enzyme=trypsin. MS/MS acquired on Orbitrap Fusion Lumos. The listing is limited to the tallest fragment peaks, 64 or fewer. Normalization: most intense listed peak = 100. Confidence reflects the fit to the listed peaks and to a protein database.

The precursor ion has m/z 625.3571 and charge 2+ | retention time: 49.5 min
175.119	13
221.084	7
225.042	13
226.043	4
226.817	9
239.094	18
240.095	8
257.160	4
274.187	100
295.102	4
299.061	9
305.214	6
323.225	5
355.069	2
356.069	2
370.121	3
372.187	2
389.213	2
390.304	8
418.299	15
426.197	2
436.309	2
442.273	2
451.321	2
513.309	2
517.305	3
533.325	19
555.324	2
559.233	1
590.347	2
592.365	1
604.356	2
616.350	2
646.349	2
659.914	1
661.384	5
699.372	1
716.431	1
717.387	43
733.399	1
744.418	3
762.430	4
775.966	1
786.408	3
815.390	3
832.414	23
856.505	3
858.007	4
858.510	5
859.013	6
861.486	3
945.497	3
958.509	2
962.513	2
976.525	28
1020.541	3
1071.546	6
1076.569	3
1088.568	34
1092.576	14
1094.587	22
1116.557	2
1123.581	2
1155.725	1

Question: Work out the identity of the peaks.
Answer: 274.19 -> y2, 717.39 -> y7, 976.53 -> b7, 832.41 -> y8, 533.33 -> b2, 418.30 -> b1, 175.12 -> y1, 390.30 -> a1, 305.21 -> cleaved tag, 661.38 -> b4, 762.43 -> b5, 257.16 -> y2-17, 744.42 -> b5-18, 815.39 -> y8-17, 372.19 -> y3-17, 590.35 -> b3, 616.35 -> parent-18(2+), 389.21 -> y3, 958.51 -> b7-18, 699.37 -> y7-18

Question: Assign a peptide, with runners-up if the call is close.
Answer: (tmtpro)-IN(deam)GATVDVR - 99%

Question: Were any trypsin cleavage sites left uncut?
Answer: No missed cleavages.